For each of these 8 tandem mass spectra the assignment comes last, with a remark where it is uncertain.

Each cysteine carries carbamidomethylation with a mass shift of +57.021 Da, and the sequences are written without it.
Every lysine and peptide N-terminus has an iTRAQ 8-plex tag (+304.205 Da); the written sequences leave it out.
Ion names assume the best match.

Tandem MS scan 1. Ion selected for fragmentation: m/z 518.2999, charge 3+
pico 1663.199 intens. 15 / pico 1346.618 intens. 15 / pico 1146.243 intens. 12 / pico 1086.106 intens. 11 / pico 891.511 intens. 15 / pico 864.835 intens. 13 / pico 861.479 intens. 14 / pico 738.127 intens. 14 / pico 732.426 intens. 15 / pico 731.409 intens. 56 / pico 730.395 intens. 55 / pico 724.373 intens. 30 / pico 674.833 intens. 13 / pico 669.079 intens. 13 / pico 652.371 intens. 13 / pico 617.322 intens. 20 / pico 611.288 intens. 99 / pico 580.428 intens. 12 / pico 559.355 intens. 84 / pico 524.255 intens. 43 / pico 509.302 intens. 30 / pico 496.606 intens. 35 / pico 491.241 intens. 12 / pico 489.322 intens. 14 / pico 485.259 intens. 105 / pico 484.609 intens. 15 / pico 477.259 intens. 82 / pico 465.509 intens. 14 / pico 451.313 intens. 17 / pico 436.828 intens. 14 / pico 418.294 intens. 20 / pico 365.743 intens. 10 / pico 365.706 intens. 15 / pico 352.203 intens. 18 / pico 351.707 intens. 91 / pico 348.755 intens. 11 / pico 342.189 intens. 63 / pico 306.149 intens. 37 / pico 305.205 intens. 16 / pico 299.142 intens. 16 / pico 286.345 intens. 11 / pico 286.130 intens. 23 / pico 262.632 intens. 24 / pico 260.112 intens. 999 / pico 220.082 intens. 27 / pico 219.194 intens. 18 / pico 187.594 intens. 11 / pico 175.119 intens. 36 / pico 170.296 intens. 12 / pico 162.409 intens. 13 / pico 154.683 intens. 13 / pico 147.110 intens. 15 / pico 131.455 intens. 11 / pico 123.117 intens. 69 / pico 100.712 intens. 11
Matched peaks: no assignments
First choice: no peptide assigned
Neutral mass: 1551.878 Da

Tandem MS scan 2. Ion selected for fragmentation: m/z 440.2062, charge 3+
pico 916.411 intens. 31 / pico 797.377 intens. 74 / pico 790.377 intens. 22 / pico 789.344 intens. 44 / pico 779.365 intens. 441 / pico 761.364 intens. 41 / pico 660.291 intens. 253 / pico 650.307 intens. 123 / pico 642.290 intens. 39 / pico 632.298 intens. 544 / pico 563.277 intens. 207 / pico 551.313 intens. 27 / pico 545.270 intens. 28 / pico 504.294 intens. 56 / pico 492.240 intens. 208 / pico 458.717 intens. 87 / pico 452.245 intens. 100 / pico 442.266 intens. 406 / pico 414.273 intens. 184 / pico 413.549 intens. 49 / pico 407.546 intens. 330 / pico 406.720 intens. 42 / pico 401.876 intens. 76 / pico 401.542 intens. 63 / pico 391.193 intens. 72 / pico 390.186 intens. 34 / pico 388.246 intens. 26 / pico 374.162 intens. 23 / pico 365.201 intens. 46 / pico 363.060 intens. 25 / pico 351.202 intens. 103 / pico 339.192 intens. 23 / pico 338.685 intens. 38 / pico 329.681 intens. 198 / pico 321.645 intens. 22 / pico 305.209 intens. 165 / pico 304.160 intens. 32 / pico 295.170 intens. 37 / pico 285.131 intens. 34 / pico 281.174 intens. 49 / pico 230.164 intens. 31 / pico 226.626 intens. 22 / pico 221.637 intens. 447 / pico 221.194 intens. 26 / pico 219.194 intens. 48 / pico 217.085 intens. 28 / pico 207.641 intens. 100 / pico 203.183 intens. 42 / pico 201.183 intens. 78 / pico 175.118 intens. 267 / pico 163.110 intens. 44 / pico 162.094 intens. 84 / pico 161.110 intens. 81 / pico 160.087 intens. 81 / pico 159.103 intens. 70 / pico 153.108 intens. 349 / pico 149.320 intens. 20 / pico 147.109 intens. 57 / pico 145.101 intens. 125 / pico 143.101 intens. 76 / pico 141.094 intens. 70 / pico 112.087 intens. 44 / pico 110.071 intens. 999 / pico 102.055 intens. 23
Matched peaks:
mz,ion
175.118,y1 +R
304.160,y2 +E
391.193,y3 +S
492.240,y4 +T
563.277,y5 +A
442.266,b1 +H
221.637,b1^2+
295.170,b2^2+ +F
374.162,y3-NH3
545.270,y5-H2O
632.298,y6-H3PO4
779.365,y7-H3PO4
390.186,y7-H3PO4^2+
329.681,b3-H3PO4^2+
365.201,b4-H3PO4^2+
414.273,a1
407.546,prec-H3PO4^3+
217.085,internal-SE
102.055,imm E
110.071,imm H
112.087,imm R-NH3
305.209,cleaved tag
First choice: HFS[+79.9663]ATSER
Match confidence: almost certain
Modified residues: phosphorylation on S3
Explained intensity: 63%
Neutral mass: 1317.597 Da

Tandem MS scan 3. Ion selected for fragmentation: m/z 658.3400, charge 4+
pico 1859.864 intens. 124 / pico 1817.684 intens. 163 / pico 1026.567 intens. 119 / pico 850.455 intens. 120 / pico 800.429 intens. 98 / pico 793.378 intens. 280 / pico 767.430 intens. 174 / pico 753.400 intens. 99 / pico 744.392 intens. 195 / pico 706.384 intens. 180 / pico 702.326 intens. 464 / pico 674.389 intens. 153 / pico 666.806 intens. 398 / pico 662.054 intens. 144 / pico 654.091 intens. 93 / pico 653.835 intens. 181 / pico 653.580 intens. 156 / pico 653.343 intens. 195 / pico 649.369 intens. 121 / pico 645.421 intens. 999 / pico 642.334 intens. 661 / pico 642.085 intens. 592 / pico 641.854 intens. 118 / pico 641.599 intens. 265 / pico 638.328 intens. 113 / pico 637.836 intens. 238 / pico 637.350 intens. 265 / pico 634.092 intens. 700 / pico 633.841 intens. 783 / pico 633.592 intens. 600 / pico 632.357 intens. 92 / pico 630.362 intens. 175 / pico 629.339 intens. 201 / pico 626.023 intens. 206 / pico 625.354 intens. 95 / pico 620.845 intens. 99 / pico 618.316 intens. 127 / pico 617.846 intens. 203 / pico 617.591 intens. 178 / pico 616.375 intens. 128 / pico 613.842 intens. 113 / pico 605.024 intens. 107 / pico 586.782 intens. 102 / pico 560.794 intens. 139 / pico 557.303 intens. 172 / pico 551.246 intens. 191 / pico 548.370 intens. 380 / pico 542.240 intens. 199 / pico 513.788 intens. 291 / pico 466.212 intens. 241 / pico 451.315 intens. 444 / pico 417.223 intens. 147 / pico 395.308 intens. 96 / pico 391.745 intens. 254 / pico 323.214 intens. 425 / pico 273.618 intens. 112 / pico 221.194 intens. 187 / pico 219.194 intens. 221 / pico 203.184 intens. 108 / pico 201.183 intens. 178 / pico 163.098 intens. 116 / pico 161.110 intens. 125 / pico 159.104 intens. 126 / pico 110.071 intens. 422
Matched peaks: no assignments
First choice: none found
Neutral mass: 2629.331 Da

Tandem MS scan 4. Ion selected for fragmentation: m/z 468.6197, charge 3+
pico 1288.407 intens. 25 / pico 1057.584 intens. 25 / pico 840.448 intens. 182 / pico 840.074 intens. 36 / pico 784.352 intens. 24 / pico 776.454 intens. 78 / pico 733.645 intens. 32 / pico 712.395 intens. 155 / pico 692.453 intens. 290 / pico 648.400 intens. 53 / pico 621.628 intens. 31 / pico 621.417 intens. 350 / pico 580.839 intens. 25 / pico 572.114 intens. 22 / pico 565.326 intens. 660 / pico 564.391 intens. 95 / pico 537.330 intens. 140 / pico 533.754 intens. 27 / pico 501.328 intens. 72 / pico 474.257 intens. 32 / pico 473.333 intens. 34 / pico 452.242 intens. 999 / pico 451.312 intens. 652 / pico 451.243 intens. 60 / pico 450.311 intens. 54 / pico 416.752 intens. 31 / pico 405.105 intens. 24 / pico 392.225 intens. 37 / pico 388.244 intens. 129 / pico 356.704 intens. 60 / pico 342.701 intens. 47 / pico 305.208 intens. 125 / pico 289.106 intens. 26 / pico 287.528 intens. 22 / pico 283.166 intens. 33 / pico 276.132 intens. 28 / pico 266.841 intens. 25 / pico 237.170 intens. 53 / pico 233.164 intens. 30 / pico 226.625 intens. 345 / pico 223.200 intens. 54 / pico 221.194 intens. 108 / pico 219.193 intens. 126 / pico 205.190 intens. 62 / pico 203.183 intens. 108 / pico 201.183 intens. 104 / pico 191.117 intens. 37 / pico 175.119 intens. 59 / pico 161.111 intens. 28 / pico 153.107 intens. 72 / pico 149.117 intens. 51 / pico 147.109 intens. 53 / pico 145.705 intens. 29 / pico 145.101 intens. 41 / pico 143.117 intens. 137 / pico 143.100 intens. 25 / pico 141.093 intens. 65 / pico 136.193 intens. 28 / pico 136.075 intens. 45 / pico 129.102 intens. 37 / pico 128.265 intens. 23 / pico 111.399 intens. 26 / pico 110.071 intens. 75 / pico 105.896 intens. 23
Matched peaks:
mz,ion
451.312,y1 +K
564.391,y2 +L
621.417,y3 +G
692.453,y4 +A
452.242,b1 +M[+15.9949]
565.326,b2 +I
712.395,b3 +F
840.448,b5 +AG
501.328,b2-CH4SO
648.400,b3-CH4SO
776.454,b5-CH4SO
537.330,a2
276.132,internal-FAG
305.208,cleaved tag
First choice: M[+15.9949]IFAGLK
Match confidence: almost certain
Modified residues: oxidation on M1
Explained intensity: 59%
Neutral mass: 1402.837 Da

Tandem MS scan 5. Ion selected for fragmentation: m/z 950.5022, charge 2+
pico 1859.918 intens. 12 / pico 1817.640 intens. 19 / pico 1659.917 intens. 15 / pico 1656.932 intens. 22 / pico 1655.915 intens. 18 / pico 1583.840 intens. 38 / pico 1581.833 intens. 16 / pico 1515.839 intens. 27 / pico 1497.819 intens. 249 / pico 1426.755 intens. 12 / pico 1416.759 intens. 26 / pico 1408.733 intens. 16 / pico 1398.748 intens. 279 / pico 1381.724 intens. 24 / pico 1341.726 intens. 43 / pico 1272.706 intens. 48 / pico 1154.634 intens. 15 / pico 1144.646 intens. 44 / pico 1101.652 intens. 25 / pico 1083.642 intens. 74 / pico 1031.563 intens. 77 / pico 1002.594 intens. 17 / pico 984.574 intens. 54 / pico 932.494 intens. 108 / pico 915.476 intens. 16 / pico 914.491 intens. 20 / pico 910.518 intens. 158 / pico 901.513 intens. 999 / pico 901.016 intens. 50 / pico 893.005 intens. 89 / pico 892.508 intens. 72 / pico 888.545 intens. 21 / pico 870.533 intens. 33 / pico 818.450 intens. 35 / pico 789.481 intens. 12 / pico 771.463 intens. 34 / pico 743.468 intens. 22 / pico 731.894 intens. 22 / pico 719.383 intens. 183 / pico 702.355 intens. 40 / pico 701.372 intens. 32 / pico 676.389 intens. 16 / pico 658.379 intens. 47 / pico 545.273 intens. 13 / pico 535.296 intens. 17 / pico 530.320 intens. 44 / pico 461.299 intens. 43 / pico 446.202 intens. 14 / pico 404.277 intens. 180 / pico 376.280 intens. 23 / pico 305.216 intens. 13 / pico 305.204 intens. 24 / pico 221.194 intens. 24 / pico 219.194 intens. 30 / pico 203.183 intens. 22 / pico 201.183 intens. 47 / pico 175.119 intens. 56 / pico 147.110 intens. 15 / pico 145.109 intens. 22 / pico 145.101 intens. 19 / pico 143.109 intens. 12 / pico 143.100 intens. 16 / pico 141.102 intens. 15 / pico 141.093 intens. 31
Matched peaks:
mz,ion
175.119,y1 +R
535.296,y4 +FNV
719.383,y6 +PS
818.450,y7 +V
932.494,y8 +N
1031.563,y9 +V
1144.646,y10 +L
1272.706,y11 +Q
404.277,b1 +V
461.299,b2 +G
701.372,y6-H2O
702.355,y6-NH3
914.491,y8-H2O
1341.726,y12-H3PO4
1398.748,y13-H3PO4
530.320,b3-H3PO4
658.379,b4-H3PO4
771.463,b5-H3PO4
870.533,b6-H3PO4
984.574,b7-H3PO4
1083.642,b8-H3PO4
901.513,prec-H3PO4^2+
446.202,internal-PSFN
545.273,internal-PSFNV
305.216,cleaved tag
First choice: VGS[+79.9663]QLVNVPSFNVR
Match confidence: almost certain
Modified residues: phosphorylation on S3
Explained intensity: 66%
Neutral mass: 1898.990 Da

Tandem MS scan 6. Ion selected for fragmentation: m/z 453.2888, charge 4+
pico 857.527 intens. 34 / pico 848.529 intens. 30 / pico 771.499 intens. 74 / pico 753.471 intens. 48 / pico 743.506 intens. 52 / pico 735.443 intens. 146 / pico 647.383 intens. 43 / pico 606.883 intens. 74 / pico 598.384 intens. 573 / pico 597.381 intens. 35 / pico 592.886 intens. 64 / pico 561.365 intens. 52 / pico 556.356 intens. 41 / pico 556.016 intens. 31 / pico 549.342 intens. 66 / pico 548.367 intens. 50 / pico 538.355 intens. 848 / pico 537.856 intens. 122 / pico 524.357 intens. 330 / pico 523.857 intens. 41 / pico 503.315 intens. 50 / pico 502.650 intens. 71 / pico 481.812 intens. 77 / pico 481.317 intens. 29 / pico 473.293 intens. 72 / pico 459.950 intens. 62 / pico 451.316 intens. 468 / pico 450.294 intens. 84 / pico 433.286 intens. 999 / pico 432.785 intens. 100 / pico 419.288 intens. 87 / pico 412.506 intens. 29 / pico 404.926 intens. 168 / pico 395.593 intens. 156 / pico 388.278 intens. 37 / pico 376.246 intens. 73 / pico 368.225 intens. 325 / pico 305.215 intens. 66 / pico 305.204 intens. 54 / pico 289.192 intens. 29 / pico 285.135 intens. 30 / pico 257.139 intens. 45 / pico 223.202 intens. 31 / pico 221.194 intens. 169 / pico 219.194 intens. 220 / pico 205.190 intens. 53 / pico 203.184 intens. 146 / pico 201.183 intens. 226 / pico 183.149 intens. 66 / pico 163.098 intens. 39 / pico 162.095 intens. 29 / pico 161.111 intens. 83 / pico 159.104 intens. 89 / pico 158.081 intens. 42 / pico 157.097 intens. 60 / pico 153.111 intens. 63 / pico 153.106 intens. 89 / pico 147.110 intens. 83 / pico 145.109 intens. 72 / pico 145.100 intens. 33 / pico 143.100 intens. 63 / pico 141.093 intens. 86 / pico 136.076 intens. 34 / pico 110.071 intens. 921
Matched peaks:
mz,ion
451.316,y1 +K
598.384,y2 +F
735.443,y3 +H
368.225,y3^2+
848.529,y4 +L
473.293,y5^2+ +P
376.246,b1 +A
481.812,b4^2+ +GKP
538.355,b5^2+ +L
606.883,b6^2+ +H
404.926,b6^3+
257.139,internal-HF-CO
285.135,internal-HF
110.071,imm H
305.215,cleaved tag
First choice: AGKPLHFK
Match confidence: almost certain
Modified residues: only the fixed ones
Explained intensity: 46%
Neutral mass: 1809.126 Da

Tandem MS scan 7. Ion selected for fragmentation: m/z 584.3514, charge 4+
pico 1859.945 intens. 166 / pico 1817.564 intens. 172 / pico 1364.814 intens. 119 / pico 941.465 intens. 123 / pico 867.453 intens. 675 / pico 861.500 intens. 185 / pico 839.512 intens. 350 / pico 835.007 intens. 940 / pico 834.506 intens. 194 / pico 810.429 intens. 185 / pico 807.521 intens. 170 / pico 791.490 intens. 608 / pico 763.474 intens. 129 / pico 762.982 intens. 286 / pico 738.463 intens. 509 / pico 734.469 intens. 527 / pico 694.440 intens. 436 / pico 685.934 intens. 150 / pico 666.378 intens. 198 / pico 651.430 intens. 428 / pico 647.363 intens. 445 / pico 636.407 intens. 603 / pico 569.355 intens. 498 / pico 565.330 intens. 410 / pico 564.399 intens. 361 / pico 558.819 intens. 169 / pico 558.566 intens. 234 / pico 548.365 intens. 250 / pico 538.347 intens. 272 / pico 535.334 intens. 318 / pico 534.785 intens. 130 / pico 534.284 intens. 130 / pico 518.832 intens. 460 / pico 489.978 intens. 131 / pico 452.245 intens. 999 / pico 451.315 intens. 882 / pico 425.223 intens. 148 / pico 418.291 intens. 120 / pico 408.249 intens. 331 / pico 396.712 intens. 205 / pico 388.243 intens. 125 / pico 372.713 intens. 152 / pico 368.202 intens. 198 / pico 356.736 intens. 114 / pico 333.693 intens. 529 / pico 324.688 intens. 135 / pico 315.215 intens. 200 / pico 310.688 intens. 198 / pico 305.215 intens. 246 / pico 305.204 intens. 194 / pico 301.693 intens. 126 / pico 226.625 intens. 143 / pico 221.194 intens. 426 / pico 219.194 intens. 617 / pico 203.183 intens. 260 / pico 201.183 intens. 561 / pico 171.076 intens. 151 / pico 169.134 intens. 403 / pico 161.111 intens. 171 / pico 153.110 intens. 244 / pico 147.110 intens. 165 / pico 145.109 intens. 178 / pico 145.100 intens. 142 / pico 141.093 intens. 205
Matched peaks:
mz,ion
451.315,y1 +K
564.399,y2 +L
651.430,y3 +S
738.463,y4 +S
839.512,y5 +T
636.407,y6^2+ +K
685.934,y7^2+ +V
734.469,y8^2+ +P
489.978,y8^3+
762.982,y9^2+ +G
791.490,y10^2+ +G
835.007,y11^2+ +S
452.245,b1 +M[+15.9949]
565.330,b2 +L
666.378,b3 +T
810.429,b5 +SG
867.453,b6 +G
305.215,cleaved tag
763.474,y9^2+ 13C
First choice: M[+15.9949]LTSGGPVKTSSLK
Match confidence: almost certain
Modified residues: oxidation on M1
Explained intensity: 44%
Neutral mass: 2333.376 Da

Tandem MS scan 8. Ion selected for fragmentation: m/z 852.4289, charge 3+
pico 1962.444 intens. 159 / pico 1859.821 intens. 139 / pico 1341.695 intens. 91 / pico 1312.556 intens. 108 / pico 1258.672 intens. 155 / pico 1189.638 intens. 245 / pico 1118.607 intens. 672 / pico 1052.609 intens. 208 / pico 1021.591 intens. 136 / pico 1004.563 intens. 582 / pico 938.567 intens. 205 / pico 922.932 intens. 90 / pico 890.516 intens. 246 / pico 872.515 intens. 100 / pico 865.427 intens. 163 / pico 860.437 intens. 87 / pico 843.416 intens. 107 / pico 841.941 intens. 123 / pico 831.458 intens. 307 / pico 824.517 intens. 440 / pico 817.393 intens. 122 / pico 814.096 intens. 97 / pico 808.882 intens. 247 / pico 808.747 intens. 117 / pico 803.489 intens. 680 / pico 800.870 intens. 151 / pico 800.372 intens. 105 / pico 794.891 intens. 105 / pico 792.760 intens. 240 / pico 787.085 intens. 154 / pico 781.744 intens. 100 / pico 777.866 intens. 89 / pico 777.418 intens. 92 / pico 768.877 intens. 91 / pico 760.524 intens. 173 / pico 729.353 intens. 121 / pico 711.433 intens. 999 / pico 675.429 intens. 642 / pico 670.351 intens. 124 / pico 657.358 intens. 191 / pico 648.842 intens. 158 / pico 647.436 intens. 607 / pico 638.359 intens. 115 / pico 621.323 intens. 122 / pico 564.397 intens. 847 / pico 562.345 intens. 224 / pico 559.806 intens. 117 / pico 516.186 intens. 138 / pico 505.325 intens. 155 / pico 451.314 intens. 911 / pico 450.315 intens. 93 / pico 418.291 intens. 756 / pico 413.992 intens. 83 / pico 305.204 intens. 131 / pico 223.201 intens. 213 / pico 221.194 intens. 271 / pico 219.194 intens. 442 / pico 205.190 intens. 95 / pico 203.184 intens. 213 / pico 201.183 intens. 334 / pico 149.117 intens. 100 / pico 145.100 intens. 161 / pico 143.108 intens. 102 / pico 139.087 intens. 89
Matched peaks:
mz,ion
451.314,y1 +K
564.397,y2 +L
711.433,y3 +M[+15.9949]
824.517,y4 +L
938.567,y5 +N
1052.609,y6 +N
418.291,b1 +L
505.325,b2 +S
562.345,b3 +G
675.429,b4 +L
803.489,b5 +Q
890.516,b6 +S
1004.563,b7 +N
1118.607,b8 +N
1189.638,b9 +A
760.524,y4-CH4SO
670.351,y9-H3PO4^2+
872.515,b6-H2O
1258.672,b10-H3PO4
647.436,a4
First choice: LSGLQSNNAS[+79.9663]M[+15.9949]NNLM[+15.9949]LK
Match confidence: almost certain
Modified residues: phosphorylation on S10, oxidation on M11 and oxidation on M15
Explained intensity: 58%
Neutral mass: 2554.265 Da

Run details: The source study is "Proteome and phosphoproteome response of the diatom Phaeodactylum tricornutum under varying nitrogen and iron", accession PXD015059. The analysed material came from Phaeodactylum tricornutum. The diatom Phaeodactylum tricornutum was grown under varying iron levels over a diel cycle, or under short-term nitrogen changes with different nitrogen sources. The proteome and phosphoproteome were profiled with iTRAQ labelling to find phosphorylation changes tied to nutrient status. The mass spectrometer was LTQ Orbitrap Velos.